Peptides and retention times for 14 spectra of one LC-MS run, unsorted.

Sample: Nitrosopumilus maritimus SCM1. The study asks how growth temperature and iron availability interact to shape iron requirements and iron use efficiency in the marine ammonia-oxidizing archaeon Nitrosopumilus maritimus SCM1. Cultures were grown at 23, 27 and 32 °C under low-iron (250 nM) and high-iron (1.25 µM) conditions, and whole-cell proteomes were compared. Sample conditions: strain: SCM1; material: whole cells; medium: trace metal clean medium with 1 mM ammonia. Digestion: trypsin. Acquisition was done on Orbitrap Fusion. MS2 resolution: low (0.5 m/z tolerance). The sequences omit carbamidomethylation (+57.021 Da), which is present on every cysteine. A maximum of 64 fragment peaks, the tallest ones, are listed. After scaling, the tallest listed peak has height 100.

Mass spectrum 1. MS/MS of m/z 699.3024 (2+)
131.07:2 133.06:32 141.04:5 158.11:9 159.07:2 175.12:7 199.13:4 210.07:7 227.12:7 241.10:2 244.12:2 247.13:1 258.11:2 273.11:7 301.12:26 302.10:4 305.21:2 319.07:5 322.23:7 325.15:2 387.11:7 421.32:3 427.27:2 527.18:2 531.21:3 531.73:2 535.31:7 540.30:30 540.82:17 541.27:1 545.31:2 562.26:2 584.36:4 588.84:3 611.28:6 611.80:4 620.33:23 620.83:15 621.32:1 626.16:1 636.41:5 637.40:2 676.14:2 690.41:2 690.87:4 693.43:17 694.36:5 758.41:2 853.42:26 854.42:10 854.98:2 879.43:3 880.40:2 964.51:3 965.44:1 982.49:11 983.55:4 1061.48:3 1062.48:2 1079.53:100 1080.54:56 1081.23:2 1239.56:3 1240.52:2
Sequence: GTCPECGTNVFR (almost certain)
Peaks accounted for: y1 175.12 | y2 322.23 | y3 421.32 | y4 535.31 | y5 636.41 | y6 693.43 | y7 853.42 | y7²⁺ 427.27 | y8 982.49 | y9 1079.53 | y9²⁺ 540.30 | y10 1239.56 | y10²⁺ 620.33 | b2 159.07 | b3 319.07 | y1-NH3 158.11 | y8-H2O 964.51 | y9-H2O 1061.48 | b2-H2O 141.04 | b3-H2O 301.12 | b5-H2O 527.18 | a2 131.07 | precursor-H2O²⁺ 690.41 | y5 13C 637.40 | y6 13C 694.36 | y7 13C 854.42 | y8 13C 983.55 | y9 13C 1080.54 | y10 13C 1240.52
Eluted at 13.7 min

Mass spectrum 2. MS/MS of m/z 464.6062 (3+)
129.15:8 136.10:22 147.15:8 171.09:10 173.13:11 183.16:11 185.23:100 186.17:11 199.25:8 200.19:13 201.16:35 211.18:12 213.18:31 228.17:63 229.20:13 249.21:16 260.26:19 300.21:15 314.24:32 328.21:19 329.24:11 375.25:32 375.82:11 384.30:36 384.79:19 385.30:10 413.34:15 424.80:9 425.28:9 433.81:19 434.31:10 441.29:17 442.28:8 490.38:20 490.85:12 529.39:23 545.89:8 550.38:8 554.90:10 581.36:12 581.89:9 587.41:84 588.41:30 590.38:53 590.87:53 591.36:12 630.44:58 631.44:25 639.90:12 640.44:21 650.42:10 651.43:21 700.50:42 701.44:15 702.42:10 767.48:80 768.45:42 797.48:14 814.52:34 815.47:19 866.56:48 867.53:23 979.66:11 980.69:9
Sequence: IVAEIVHTSLGPR (almost certain)
Peaks accounted for: y3 329.24 | y5 529.39 | y6 630.44 | y7 767.48 | y7²⁺ 384.30 | y8 866.56 | y8²⁺ 433.81 | y9 979.66 | y9²⁺ 490.38 | y10²⁺ 554.90 | y11²⁺ 590.38 | y12²⁺ 639.90 | b2 213.18 | b4 413.34 | a2 185.23 | y6 13C 631.44 | y7 13C 768.45 | y8 13C 867.53 | y9 13C 980.69
Eluted at 22.2 min

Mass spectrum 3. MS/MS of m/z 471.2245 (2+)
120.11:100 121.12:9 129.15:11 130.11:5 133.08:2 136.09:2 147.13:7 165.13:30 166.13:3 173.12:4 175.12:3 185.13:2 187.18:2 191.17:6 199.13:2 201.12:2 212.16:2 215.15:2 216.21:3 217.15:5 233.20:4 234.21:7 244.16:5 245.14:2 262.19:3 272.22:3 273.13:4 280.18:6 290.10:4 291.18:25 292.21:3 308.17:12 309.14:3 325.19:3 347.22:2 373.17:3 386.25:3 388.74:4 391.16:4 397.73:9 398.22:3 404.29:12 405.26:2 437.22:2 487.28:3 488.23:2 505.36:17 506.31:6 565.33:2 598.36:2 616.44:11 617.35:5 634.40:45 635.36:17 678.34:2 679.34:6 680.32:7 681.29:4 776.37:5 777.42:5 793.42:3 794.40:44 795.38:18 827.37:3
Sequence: FCETLGSK (almost certain)
Peaks accounted for: y1 147.13 | y2 234.21 | y3 291.18 | y4 404.29 | y5 505.36 | y6 634.40 | y7 794.40 | y7²⁺ 397.73 | b2 308.17 | b3 437.22 | b7 795.38 | y1-H2O 129.15 | y2-H2O 216.21 | y2-NH3 217.15 | y4-H2O 386.25 | y5-H2O 487.28 | y6-H2O 616.44 | y7-H2O 776.37 | b2-H2O 290.10 | a2 280.18 | a6 680.32 | y4 13C 405.26 | y5 13C 506.31 | y6 13C 635.36
Eluted at 9.5 min

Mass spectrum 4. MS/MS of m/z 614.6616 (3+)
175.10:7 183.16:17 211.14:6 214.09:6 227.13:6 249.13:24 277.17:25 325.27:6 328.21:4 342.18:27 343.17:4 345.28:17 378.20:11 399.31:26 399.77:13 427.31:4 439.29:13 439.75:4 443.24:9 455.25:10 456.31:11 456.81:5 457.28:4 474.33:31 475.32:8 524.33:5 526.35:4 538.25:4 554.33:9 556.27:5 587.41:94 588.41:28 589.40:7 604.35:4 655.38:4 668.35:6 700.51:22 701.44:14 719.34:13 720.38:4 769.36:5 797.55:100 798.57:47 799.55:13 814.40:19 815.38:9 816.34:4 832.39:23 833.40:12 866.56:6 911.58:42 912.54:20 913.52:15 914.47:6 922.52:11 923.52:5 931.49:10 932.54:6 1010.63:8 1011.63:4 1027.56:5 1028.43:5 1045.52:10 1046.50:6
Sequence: FETPEDLVNPILEAVR (almost certain)
Peaks accounted for: y1 175.10 | y3 345.28 | y4 474.33 | y5 587.41 | y6 700.51 | y7 797.55 | y7²⁺ 399.31 | y8 911.58 | y9 1010.63 | b2 277.17 | b3 378.20 | b5 604.35 | b6 719.34 | b7 832.39 | b8 931.49 | b9 1045.52 | y3-NH3 328.21 | b7-H2O 814.40 | b9-H2O 1027.56 | a2 249.13 | y8²⁺ or y4-H2O 456.31 | y5 13C 588.41 | b6 13C 720.38 | y7 13C 798.57 | b7-H2O 13C 815.38 | b7 13C 833.40 | y8 13C 912.54 | b8 13C 932.54 | y9 13C 1011.63 | b9 13C 1046.50
Eluted at 53.2 min

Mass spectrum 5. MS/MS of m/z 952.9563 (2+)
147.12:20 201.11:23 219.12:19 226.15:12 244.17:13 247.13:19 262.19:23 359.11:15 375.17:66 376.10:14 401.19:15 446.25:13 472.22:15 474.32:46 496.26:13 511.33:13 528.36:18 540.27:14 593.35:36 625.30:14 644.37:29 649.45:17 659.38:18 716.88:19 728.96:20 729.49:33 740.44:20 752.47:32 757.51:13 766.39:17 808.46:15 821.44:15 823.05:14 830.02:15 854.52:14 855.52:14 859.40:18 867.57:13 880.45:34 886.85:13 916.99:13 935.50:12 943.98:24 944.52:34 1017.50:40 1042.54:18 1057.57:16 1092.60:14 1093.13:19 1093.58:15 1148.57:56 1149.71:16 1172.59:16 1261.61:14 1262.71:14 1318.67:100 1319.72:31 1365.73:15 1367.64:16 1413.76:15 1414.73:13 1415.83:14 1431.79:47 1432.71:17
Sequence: DMQVLGIMHQGANTFDK (almost certain)
Peaks accounted for: y1 147.12 | y2 262.19 | y7 752.47 | y8 880.45 | y9 1017.50 | y10 1148.57 | y11 1261.61 | y12 1318.67 | y13 1431.79 | y15²⁺ 830.02 | b2 247.13 | b3 375.17 | b4 474.32 | b6 644.37 | b7 757.51 | y2-H2O 244.17 | y13-H2O 1413.76 | b7-NH3 740.44 | a2 219.12 | a4 446.25 | a7 729.49 | precursor-H2O²⁺ 943.98 | b3 13C 376.10 | y10 13C 1149.71 | y12 13C 1319.72 | y13 13C 1432.71
Eluted at 33.5 min

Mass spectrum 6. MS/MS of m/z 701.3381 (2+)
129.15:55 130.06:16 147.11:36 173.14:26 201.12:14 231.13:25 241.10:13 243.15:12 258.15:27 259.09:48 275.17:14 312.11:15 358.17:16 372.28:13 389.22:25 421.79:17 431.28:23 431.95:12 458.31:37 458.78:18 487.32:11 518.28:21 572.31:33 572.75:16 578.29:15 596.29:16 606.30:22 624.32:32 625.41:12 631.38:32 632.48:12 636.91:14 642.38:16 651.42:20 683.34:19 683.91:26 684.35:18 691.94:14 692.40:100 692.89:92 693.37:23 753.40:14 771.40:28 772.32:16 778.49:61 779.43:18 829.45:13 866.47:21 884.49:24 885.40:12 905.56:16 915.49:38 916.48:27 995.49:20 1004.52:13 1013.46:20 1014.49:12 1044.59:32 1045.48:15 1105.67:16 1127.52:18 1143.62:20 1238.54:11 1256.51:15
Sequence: EEVEHFIENQK (almost certain)
Peaks accounted for: y1 147.11 | y2 275.17 | y3 389.22 | y4 518.28 | y5 631.38 | y6 778.49 | y7 915.49 | y7²⁺ 458.31 | y8 1044.59 | y9 1143.62 | y9²⁺ 572.31 | y10²⁺ 636.91 | b2 259.09 | b3 358.17 | b4 487.32 | b5 624.32 | b6 771.40 | b7 884.49 | b8 1013.46 | b9 1127.52 | y1-H2O 129.15 | y2-NH3 258.15 | b2-H2O 241.10 | b5-H2O 606.30 | b6-H2O 753.40 | b7-H2O 866.47 | b8-H2O 995.49 | b10-NH3 1238.54 | a2 231.13 | a5 596.29 | precursor-H2O²⁺ 692.40 | b5 13C 625.41 | y5 13C 632.48 | b6 13C 772.32 | y6 13C 779.43 | b7 13C 885.40 | y7 13C 916.48 | b8 13C 1014.49 | y8 13C 1045.48
Eluted at 14.4 min

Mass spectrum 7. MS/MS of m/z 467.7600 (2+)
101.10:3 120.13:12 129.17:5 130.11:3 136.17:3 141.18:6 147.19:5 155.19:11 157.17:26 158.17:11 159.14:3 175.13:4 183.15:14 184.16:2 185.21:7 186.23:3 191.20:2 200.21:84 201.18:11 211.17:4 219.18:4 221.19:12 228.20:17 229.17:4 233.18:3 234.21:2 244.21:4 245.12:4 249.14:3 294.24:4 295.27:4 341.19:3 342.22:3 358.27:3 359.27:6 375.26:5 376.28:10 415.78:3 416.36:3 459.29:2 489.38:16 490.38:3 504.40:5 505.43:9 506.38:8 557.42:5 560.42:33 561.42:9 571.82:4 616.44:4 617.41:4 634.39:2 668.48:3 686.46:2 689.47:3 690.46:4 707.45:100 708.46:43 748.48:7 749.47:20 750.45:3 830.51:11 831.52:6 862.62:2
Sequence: NIFAINSR (almost certain)
Peaks accounted for: y1 175.13 | y3 376.28 | y4 489.38 | y5 560.42 | y6 707.45 | b2 228.20 | b3 375.26 | y1-H2O 157.17 | y2-H2O 244.21 | y3-NH3 359.27 | y6-H2O 689.47 | y6-NH3 690.46 | b2-NH3 211.17 | a2 200.21 | imm F 120.13 | y4 13C 490.38 | y5 13C 561.42 | y6 13C 708.46
Eluted at 22.3 min

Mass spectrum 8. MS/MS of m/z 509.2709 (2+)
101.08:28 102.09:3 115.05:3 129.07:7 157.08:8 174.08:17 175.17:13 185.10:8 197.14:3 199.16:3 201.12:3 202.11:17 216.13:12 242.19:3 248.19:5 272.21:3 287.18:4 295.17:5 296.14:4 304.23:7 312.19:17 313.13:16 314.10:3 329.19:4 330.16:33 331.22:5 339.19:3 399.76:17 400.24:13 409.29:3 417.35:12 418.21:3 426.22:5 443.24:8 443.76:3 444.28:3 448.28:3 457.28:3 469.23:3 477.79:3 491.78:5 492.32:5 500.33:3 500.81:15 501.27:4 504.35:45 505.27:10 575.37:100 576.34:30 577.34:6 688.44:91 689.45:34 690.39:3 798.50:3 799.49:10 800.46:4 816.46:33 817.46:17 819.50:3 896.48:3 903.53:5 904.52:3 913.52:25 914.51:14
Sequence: NSQLASIER (almost certain)
Peaks accounted for: y1 175.17 | y2 304.23 | y3 417.35 | y4 504.35 | y5 575.37 | y6 688.44 | y7 816.46 | y8 903.53 | b2 202.11 | b3 330.16 | b4 443.24 | y1-H2O 157.08 | y2-NH3 287.18 | y3-NH3 400.24 | y7-H2O 798.50 | y7-NH3 799.49 | y7-H2O²⁺ 399.76 | b2-NH3 185.10 | b3-H2O 312.19 | b4-NH3 426.22 | a2 174.08 | precursor-H2O²⁺ 500.33 | y3 13C 418.21 | y4 13C 505.27 | y5 13C 576.34 | y6 13C 689.45 | y7-NH3 13C 800.46 | y7 13C 817.46 | y8 13C 904.52
Eluted at 10.3 min

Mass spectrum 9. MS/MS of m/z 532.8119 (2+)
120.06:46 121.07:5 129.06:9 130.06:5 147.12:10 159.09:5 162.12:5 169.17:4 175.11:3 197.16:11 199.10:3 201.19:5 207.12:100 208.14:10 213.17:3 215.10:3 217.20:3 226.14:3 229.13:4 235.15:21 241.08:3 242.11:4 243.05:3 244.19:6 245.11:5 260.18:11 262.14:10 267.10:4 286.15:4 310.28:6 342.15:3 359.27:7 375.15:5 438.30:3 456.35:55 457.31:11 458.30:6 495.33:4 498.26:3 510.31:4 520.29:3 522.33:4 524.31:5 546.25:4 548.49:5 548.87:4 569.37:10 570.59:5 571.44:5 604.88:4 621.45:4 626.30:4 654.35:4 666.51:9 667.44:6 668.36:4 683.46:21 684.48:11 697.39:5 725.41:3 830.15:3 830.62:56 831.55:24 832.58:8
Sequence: SFFNLPVLK (almost certain)
Peaks accounted for: y1 147.12 | y2 260.18 | y3 359.27 | y4 456.35 | y5 569.37 | y6 683.46 | y7 830.62 | b2 235.15 | y1-H2O 129.06 | y4-H2O 438.30 | y6-NH3 666.51 | b2-H2O 217.20 | a2 207.12 | imm F 120.06 | y4 13C 457.31 | y6 13C 684.48 | y7 13C 831.55
Eluted at 44.7 min

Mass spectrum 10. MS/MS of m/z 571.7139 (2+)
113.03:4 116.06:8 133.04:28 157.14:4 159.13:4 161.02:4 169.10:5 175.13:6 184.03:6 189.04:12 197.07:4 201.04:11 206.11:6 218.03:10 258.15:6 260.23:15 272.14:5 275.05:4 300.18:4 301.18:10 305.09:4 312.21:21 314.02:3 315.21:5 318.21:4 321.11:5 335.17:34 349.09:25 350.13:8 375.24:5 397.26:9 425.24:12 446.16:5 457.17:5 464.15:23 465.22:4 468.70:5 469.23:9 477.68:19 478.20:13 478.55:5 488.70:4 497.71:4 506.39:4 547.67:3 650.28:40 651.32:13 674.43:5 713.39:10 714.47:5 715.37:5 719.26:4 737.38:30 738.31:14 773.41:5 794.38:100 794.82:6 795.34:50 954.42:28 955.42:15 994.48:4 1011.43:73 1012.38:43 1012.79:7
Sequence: MGCGSWECR (almost certain)
Peaks accounted for: y1 175.13 | y2 335.17 | y3 464.15 | y4 650.28 | y5 737.38 | y6 794.38 | y7 954.42 | y7²⁺ 477.68 | y8 1011.43 | y8²⁺ 506.39 | b2 189.04 | b3 349.09 | y1-H2O 157.14 | y2-NH3 318.21 | y3-H2O 446.16 | y5-H2O 719.26 | a2 161.02 | a3 321.11 | imm W 159.13 | b3 13C 350.13 | y4 13C 651.32 | y5 13C 738.31 | y7 13C 955.42 | y8 13C 1012.38
Eluted at 10.7 min

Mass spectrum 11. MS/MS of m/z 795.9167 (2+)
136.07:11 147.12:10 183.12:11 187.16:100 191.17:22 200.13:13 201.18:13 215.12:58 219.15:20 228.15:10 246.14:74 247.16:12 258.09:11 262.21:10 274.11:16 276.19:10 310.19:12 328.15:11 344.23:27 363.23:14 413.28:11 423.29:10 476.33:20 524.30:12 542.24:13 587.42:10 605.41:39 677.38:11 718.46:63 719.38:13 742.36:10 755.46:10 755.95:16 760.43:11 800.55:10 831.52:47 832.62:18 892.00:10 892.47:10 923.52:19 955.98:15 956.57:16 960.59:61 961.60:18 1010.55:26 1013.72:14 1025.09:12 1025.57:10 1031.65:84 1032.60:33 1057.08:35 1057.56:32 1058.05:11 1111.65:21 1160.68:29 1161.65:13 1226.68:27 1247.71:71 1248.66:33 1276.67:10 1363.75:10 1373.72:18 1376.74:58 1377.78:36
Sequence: TLESEAEIIELTSR (almost certain)
Peaks accounted for: y2 262.21 | y3 363.23 | y4 476.33 | y5 605.41 | y6 718.46 | y7 831.52 | y8 960.59 | y9 1031.65 | y10 1160.68 | y11 1247.71 | y12 1376.74 | b2 215.12 | b3 344.23 | b7 760.43 | y5-H2O 587.42 | b4-H2O 413.28 | b5-H2O 542.24 | b7-H2O 742.36 | a2 187.16 | y6 13C 719.38 | y7 13C 832.62 | y8 13C 961.60 | y9 13C 1032.60 | y10 13C 1161.65 | y11 13C 1248.66 | y12 13C 1377.78
Eluted at 34.8 min

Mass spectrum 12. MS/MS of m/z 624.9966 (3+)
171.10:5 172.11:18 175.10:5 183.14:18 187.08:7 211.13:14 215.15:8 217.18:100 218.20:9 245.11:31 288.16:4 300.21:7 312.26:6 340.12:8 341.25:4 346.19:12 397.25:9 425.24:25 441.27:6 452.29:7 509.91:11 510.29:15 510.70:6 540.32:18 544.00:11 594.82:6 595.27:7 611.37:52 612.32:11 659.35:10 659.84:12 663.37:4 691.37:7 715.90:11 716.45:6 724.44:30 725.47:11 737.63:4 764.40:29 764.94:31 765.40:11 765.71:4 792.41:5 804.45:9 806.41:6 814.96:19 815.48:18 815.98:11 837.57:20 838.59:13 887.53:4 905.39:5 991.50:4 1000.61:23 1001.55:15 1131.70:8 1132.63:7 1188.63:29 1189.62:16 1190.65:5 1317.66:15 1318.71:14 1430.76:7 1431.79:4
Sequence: MITPLEGMYLIADHLR (almost certain)
Peaks accounted for: y1 175.10 | y2 288.16 | y3 425.24 | y4 540.32 | y5 611.37 | y6 724.44 | y7 837.57 | y8 1000.61 | y9 1131.70 | y10 1188.63 | y10²⁺ 594.82 | y10³⁺ 397.25 | y11 1317.66 | y11²⁺ 659.35 | y13²⁺ 764.40 | y14²⁺ 814.96 | y14³⁺ 544.00 | b2 245.11 | b3 346.19 | a2 217.18 | b9-H2O²⁺ or y13³⁺ 509.91 | y12²⁺ or b13-H2O²⁺ 715.90 | y5 13C 612.32 | y6 13C 725.47 | y7 13C 838.59 | y8 13C 1001.55 | y9 13C 1132.63 | y10 13C 1189.62 | y11 13C 1318.71
Eluted at 60.7 min

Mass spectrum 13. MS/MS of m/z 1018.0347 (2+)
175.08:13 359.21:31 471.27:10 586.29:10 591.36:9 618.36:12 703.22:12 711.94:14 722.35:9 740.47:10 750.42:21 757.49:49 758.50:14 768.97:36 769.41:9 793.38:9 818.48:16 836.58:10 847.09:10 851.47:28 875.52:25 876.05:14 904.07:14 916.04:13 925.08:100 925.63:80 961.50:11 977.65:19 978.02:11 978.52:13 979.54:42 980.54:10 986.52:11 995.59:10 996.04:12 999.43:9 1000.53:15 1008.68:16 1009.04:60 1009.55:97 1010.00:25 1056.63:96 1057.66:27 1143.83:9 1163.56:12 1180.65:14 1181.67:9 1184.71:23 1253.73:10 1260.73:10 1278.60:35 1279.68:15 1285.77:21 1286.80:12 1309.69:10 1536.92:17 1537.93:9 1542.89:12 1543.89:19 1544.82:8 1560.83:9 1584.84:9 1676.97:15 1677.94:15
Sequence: ADVGGVGGHTKPSDGLLDAIR (almost certain)
Peaks accounted for: y1 175.08 | y3 359.21 | y7 757.49 | y10 1056.63 | y11 1184.71 | y12 1285.77 | y13²⁺ 711.94 | y15 1536.92 | y15²⁺ 768.97 | y16²⁺ 818.48 | y17²⁺ 847.09 | y18²⁺ 875.52 | y19²⁺ 925.08 | b9 750.42 | b10 851.47 | b11 979.54 | b13 1163.56 | b14 1278.60 | b18 1676.97 | b11-H2O 961.50 | b14-H2O 1260.73 | b17-H2O 1543.89 | a6 471.27 | a9 722.35 | y7-NH3 or y14²⁺ 740.47 | precursor-H2O²⁺ 1009.04 | y7 13C 758.50 | b11 13C 980.54 | y10 13C 1057.66 | b14 13C 1279.68 | y12 13C 1286.80 | y15 13C 1537.93 | b18 13C 1677.94
Eluted at 24.3 min

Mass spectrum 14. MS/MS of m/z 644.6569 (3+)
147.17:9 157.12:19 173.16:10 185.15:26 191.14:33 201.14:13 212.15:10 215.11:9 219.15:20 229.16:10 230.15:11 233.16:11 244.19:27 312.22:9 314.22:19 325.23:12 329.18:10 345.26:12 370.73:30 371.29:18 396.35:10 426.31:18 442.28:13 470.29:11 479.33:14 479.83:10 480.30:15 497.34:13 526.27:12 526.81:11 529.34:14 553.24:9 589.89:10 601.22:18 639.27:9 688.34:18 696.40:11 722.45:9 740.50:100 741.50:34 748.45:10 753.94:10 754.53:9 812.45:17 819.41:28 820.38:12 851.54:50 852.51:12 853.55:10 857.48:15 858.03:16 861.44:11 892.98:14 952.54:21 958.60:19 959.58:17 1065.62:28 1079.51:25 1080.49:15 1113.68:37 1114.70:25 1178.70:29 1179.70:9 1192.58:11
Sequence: FATCAHMPYLPNLATPK (almost certain)
Peaks accounted for: y1 147.17 | y2 244.19 | y3 345.26 | y3²⁺ 173.16 | y5 529.34 | y7 740.50 | y7²⁺ 370.73 | y10 1113.68 | y15²⁺ 857.48 | y16²⁺ 892.98 | b2 219.15 | b4 480.30 | b6 688.34 | b7 819.41 | b9 1079.51 | b10 1192.58 | y7-H2O 722.45 | b2-H2O 201.14 | a2 191.14 | y7 13C 741.50 | b7 13C 820.38 | b9 13C 1080.49 | y10 13C 1114.70
Eluted at 32.5 min